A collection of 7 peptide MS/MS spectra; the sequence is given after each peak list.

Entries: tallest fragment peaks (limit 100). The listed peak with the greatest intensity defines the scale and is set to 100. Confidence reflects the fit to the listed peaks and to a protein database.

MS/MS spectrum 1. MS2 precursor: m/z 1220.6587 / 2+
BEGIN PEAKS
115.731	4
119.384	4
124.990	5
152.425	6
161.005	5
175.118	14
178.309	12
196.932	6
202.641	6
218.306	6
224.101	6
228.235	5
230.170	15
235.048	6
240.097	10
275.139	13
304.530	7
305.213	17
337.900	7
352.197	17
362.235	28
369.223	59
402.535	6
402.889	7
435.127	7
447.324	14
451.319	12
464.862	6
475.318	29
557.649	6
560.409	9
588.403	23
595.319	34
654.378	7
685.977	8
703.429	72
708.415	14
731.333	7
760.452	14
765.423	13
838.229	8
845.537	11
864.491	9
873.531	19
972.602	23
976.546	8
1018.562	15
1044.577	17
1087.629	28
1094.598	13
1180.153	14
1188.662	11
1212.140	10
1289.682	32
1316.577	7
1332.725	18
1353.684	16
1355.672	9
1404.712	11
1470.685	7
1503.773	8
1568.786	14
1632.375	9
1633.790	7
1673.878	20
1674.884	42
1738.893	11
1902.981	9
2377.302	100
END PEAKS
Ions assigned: 175.12: y1 | 305.21: cleaved tag | 352.20: y3-NH3 | 362.24: b1 | 369.22: y3 | 447.32: a2 | 475.32: b2 | 560.41: a3 | 588.40: b3 | 595.32: y5 | 703.43: b4 | 760.45: b5 | 765.42: y7 | 845.54: a6 | 864.49: y8 | 873.53: b6 | 972.60: b7 | 1044.58: y10-CH4SO | 1087.63: b8 | 1188.66: precursor-CH4SO 2+ | 1212.14: precursor-NH3 2+ | 1289.68: y13-CH4SO | 1332.73: b11 | 1353.68: y13 | 1404.71: y14-CH4SO | 1503.77: y15-CH4SO | 1673.88: y17-CH4SO
Call: (tmtpro)-GLLDGLVN(deam)GSTPM(ox)VGIPEPPR
Probability correct: 90%
Lower-ranked matches: none found
Protein: Synaptopodin 2-like protein (Synpo2l, Q8BWB1); Order not shown by the fragments: G9-T11, P12-M13, G15-I16, P17-E18

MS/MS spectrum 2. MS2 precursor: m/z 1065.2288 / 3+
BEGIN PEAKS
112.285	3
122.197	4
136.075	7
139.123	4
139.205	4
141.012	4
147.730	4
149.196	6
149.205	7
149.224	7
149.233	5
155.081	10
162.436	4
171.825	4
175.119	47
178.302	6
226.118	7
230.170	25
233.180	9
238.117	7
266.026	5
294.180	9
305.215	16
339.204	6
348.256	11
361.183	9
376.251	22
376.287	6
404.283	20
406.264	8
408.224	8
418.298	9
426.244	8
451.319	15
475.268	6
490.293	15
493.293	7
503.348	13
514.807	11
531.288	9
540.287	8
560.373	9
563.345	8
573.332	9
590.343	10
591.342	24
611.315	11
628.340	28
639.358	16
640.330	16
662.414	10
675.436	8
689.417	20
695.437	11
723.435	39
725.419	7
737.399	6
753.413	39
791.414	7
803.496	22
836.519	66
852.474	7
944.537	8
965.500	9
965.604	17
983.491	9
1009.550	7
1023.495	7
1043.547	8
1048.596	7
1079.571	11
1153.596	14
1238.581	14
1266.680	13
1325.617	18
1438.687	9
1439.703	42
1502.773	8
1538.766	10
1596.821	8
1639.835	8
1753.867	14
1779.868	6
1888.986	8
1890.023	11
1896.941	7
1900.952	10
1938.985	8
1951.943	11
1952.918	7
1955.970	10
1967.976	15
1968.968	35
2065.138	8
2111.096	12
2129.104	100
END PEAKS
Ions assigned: 175.12: y1 | 305.22: cleaved tag | 406.26: b1 | 426.24: y4 | 493.29: b2 | 540.29: y5 | 639.36: y6 | 640.33: b3 | 689.42: b4-CH4SO | 725.42: a4 | 753.41: b4 | 944.54: b7-CH4SO | 983.49: y9 | 1079.57: b8 | 1153.60: y11 | 1266.68: y12 | 1888.99: y18
Call: (tmtpro)-TSM(ox)LPASAPGAPPVNSQLGLTQDVNGPPR at M+1
Probability correct: 90%
Lower-ranked matches: none found
Protein: Isoform 2 of Na(+)/H(+) exchange regulatory cofactor NHE-RF2 (Nherf2, Q9JHL1-2); Order not shown by the fragments: P5-A8, P9-A11, P12-Q17, G19-L20, T21-D23, G26-P28

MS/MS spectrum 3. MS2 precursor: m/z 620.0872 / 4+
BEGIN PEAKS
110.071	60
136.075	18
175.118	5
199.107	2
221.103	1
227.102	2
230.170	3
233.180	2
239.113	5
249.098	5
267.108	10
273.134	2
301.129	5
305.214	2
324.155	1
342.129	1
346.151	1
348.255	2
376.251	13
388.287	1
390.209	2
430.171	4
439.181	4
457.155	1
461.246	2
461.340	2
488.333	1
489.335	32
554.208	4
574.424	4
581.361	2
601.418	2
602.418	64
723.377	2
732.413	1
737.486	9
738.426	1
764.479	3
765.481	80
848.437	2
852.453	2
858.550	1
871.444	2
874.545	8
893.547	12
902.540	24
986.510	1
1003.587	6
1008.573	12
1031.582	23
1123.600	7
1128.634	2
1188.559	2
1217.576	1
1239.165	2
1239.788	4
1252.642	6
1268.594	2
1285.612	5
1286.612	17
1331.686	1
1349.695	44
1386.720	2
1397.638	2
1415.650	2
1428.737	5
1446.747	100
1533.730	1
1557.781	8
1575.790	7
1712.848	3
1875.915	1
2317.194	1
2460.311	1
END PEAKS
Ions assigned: 110.07: Imm-H | 136.08: Imm-Y | 175.12: y1 | 199.11: internal EP-CO | 227.10: internal EP | 239.11: internal HE-CO | 249.10: internal HE-H2O | 267.11: internal HE | 273.13: internal YH-CO | 301.13: internal YH | 305.21: cleaved tag | 324.16: internal EPP | 342.13: internal PED | 348.26: a1 | 376.25: b1 | 390.21: y3 | 430.17: internal YHE | 439.18: internal PPED | 457.16: internal PEDD | 461.25: y4 | 461.34: a2 | 489.34: b2 | 554.21: internal PPEDD | 574.42: a3 | 602.42: b3 | 737.49: a4 | 765.48: b4 | 874.55: a5 | 893.55: y5 | 902.54: b5 | 986.51: internal PPEDDK(tmtpro) | 1003.59: a6 | 1008.57: y6 | 1031.58: b6 | 1123.60: y7 | 1128.63: b7 | 1239.17: precursor 2+ | 1252.64: y8 | 1331.69: y9-H2O | 1349.70: y9 | 1428.74: y10-H2O | 1446.75: y10 | 1557.78: y11-H2O | 1575.79: y11 | 1712.85: y12 | 1875.92: y13
Call: (tmtpro)-ALLYHEPPEDDK(tmtpro)ASQR
Probability correct: 99%
Lower-ranked matches: none found
Protein: Calsequestrin-1 (Casq1, O09165); Order not shown by the fragments: S14-Q15

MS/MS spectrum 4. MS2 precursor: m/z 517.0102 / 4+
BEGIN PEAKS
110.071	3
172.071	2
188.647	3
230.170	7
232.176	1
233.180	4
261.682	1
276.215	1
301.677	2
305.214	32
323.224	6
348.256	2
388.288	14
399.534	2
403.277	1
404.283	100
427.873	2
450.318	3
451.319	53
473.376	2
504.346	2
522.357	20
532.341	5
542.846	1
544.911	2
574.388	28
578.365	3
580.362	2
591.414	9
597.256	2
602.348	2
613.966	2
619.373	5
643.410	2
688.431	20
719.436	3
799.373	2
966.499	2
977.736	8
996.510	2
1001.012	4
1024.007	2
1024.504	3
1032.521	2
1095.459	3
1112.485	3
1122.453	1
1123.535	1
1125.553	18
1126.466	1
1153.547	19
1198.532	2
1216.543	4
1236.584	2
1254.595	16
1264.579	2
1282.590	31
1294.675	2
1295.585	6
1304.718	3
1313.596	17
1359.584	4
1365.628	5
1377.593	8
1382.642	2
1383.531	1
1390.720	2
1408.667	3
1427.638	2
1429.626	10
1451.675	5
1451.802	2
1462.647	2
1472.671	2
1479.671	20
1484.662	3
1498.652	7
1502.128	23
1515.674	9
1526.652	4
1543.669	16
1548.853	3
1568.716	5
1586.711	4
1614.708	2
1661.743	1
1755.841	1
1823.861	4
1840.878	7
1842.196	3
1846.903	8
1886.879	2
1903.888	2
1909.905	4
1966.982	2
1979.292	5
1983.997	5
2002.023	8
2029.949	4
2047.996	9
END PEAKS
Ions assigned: 172.07: internal GN | 261.68: y2 2+ | 305.21: cleaved tag | 404.28: b1 | 451.32: y1 | 504.35: y2-H2O | 522.36: y2 | 574.39: b3 | 597.26: y7 2+ | 619.37: y3-NH3 | 688.43: b4 | 719.44: y4-CH4SO | 1125.55: a8 | 1153.55: b8 | 1216.54: y8-CH4SO | 1254.60: a9 | 1264.58: b9-H2O | 1282.59: b9 | 1313.60: y9-CH4SO | 1359.58: y9-H2O | 1365.63: b10-CH4SO | 1377.59: y9 | 1427.64: y10-CH4SO | 1429.63: b10 | 1479.67: b11-CH4SO | 1484.66: y11-CH4SO | 1515.67: a11 | 1526.65: b11-NH3 | 1543.67: b11 | 1586.71: a12 | 1614.71: b12 | 1661.74: y12
Call: (tmtpro)-VLGNPSNEEM(ox)NAK(tmtpro) with a calcium ion in place of two protons (+37.947 Da); the site is not settled
Probability correct: 90%
Lower-ranked matches: none found
Protein: Myosin light chain 1/3, skeletal muscle isoform (Myl1, P05977)

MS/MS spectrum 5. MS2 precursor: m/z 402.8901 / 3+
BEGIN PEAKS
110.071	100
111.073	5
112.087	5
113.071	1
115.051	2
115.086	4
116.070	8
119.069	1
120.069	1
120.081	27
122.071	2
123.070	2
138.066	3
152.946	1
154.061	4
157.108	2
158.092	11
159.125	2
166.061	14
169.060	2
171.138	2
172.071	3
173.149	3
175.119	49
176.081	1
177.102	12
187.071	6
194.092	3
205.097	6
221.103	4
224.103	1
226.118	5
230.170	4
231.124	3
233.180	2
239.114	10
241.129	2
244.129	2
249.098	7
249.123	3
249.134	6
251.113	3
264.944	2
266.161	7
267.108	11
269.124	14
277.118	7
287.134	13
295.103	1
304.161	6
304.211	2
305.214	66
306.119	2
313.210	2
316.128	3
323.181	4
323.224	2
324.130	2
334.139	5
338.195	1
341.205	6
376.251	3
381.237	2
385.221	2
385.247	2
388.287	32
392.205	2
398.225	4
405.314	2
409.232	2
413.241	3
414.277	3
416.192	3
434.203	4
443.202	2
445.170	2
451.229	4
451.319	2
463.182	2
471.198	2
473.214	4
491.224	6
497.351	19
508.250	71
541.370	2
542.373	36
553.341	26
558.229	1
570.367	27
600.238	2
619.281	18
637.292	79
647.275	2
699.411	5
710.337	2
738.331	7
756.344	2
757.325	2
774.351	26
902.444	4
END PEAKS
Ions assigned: 110.07: Imm-H | 111.07: Imm-H isotope | 112.09: Imm-R-NH3 | 120.08: Imm-F | 157.11: y1-H2O | 158.09: y1-NH3 | 169.06: internal EG-H2O | 175.12: y1 | 177.10: internal GF-CO | 187.07: internal EG | 205.10: internal GF | 226.12: y3 2+ | 239.11: internal HE-CO | 249.10: internal HE-H2O | 249.12: internal FE-CO | 267.11: internal HE | 277.12: internal FE | 287.13: y2-NH3 | 304.16: y2 | 305.21: cleaved tag | 306.12: internal HEG-H2O | 316.13: internal EGF-H2O | 324.13: internal HEG | 334.14: internal EGF | 341.21: b3-H2O 2+ | 405.31: a1 | 434.20: y3-NH3 | 451.23: y3 | 463.18: internal EGFE | 471.20: internal HEGF | 491.22: y4-NH3 | 508.25: y4 | 542.37: a2 | 553.34: b2-NH3 | 570.37: b2 | 619.28: y5-H2O | 637.29: y5 | 699.41: b3 | 756.34: y6-H2O | 757.33: y6-NH3 | 774.35: y6
Call: K(tmtpro)HEGFER
Probability correct: 90%
Lower-ranked matches: (tmtpro)-KHEGFER [5%]
Protein: Spectrin alpha chain, non-erythrocytic 1 (Sptan1, P16546); Order not shown by the fragments: none

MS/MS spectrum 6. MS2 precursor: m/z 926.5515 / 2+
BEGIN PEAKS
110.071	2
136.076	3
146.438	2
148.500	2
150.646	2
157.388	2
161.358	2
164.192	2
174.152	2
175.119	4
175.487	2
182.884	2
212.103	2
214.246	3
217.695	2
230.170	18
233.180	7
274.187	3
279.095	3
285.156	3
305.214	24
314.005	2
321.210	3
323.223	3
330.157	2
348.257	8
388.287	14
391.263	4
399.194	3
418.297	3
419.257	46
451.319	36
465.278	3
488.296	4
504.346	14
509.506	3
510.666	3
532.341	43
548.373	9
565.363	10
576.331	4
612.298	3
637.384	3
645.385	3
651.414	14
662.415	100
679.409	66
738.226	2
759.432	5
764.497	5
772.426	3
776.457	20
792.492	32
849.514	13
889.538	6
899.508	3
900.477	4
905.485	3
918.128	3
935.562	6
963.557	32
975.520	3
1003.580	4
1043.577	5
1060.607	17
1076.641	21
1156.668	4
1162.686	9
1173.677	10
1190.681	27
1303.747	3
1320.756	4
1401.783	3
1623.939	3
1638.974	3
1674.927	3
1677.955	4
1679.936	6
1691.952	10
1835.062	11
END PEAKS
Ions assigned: 212.10: internal NP | 285.16: internal IGN | 305.21: cleaved tag | 391.26: a1 | 419.26: b1 | 451.32: y1 | 504.35: a2 | 532.34: b2 | 565.36: y2 | 645.39: y3-NH3 | 651.41: a3 | 662.42: y3 | 679.41: b3 | 759.43: y4-NH3 | 764.50: a4 | 776.46: y4 | 792.49: b4 | 849.51: b5 | 889.54: y5 | 935.56: a6 | 963.56: b6 | 1003.58: y6 | 1043.58: y7-NH3 | 1060.61: y7 | 1076.64: b7 | 1156.67: y8-NH3 | 1162.69: a8 | 1190.68: b8 | 1320.76: y9 | 1401.78: b10
Call: (tmtpro)-NLFIGNLNPNK(tmtpro)
Probability correct: 99%
Lower-ranked matches: none found
Protein: Nucleolin (Ncl, P09405); Order not shown by the fragments: none

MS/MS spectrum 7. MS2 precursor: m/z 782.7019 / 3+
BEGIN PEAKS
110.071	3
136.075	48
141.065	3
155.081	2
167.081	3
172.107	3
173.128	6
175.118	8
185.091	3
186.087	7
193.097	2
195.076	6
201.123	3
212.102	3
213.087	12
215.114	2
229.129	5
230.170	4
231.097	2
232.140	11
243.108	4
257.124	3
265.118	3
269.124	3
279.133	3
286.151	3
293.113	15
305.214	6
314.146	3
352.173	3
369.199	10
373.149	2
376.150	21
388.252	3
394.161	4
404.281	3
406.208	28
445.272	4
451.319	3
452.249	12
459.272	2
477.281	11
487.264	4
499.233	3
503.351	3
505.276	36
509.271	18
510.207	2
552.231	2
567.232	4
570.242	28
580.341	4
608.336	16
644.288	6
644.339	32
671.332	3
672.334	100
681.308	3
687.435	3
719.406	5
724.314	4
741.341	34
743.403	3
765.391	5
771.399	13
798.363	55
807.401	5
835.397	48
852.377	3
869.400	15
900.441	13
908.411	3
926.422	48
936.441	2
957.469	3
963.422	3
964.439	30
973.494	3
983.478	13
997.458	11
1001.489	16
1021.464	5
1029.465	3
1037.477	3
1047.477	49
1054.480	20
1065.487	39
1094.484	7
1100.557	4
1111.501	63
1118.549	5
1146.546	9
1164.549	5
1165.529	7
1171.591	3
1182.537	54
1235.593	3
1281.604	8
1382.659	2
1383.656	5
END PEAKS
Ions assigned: 110.07: Imm-H | 136.08: Imm-Y | 155.08: internal GP | 173.13: internal TV-CO | 175.12: y1 | 186.09: internal AGG | 201.12: internal TV | 212.10: internal GPG | 213.09: internal ET-H2O | 215.11: y2-NH3 | 231.10: internal ET | 232.14: y2 | 243.11: internal GGAG | 257.12: internal AGGA | 265.12: internal YE-CO | 293.11: internal YE | 305.21: cleaved tag | 352.17: y3-NH3 | 369.20: y3 | 373.15: internal PGW(diox) | 376.15: internal YET-H2O | 394.16: internal YET | 445.27: b2-CH4SO | 452.25: b1 | 499.23: y10 2+ | 509.27: b2 | 510.21: internal PGW(diox)H | 567.23: internal PGW(diox)HG | 570.24: y4-NH3 | 608.34: b3-CH4SO | 644.29: y5 | 644.34: a3 | 672.33: b3 | 724.31: y6-NH3 | 741.34: y6 | 771.40: b4-CH4SO | 798.36: y7 | 807.40: a4 | 835.40: b4 | 852.38: y8-NH3 | 869.40: y8 | 900.44: b5-CH4SO | 926.42: y9 | 936.44: a5 | 964.44: b5 | 997.46: y10 | 1001.49: b6-CH4SO | 1047.48: b6-H2O | 1054.48: y11 | 1065.49: b6 | 1094.48: y12-NH3 | 1100.56: b7-CH4SO | 1111.50: y12 | 1146.55: b7-H2O | 1164.55: b7 | 1171.59: b8-CH4SO | 1182.54: y13 | 1235.59: b8 | 1281.60: y14 | 1382.66: y15
Call: (tmtpro)-M(ox)GYYETVAGGAGAGPGW(diox)HGR
Probability correct: 90%
Lower-ranked matches: none found
Protein: 5-oxoprolinase (Oplah, Q8K010); Order not shown by the fragments: G16-W17

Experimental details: Sample from Mus musculus. Proteins were cut into peptides with trypsin. Data were collected on Orbitrap Fusion Lumos.